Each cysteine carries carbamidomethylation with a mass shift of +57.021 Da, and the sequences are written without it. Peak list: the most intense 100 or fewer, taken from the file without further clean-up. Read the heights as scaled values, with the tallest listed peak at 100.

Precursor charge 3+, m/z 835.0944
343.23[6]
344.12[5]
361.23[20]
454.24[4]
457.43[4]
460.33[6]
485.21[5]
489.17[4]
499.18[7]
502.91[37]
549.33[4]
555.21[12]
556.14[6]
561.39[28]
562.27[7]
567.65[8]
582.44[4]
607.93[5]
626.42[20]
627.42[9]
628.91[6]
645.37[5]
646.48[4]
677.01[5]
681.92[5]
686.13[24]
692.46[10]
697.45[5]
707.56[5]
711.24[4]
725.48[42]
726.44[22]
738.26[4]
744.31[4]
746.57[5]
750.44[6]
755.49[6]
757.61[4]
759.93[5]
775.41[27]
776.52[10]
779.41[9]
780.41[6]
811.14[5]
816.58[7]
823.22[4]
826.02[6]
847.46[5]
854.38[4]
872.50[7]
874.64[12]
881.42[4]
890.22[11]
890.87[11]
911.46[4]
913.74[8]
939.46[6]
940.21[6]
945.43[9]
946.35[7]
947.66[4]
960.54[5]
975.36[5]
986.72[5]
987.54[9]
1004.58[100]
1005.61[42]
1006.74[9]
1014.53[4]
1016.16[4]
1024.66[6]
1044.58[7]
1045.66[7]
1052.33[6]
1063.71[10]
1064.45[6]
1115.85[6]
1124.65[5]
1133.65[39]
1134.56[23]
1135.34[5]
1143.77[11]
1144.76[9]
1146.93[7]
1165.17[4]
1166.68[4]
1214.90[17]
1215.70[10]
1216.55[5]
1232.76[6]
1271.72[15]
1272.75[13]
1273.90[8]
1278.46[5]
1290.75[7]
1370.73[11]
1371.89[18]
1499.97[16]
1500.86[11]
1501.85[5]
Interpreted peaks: 361.23 -> y2, 460.33 -> y3, 561.39 -> y4, 692.46 -> y5, 779.41 -> y6, 1004.58 -> y8, 502.91 -> y8(2+), 1133.65 -> y9, 1232.76 -> y10, 816.58 -> y15(2+), 890.22 -> y16(2+), 1024.66 -> y19(2+), 626.42 -> b7, 725.48 -> b8, 872.50 -> b9, 987.54 -> b10, 1044.58 -> b11, 1143.77 -> b12, 1271.72 -> b14, 1370.73 -> b15, 686.13 -> b15(2+), 1499.97 -> b16, 1165.17 -> b23(2+), 343.23 -> y2-H2O, 707.56 -> b8-H2O, 562.27 -> y4 isotope, 627.42 -> b7 isotope, 726.44 -> b8 isotope, 780.41 -> y6 isotope, 1005.61 -> y8 isotope, 1134.56 -> y9 isotope, 1144.76 -> b12 isotope, 1272.75 -> b14 isotope, 1500.86 -> b16 isotope
Match: VLDGAVAVFDGVAGVEPQSMTVWR, very high
Mass error: +1.5 ppm
Matched intensity: 58%
Cleavages seen: 16 of 23
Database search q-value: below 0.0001
Protein: Elongation factor G (fusA, A0A9X5LUN3)
Position in protein: 97-120
Taxon: Cutibacterium granulosum
Order not fixed by the main ion series: V1-A5, V6-A7, A13-G14, P17-Q18

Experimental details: Derived from Cutibacterium granulosum DSM 20700. Enzyme used for proteolysis: trypsin. Measured on Orbitrap Fusion Lumos (CID). Fragments were measured at unit resolution, so match them within 0.5 m/z.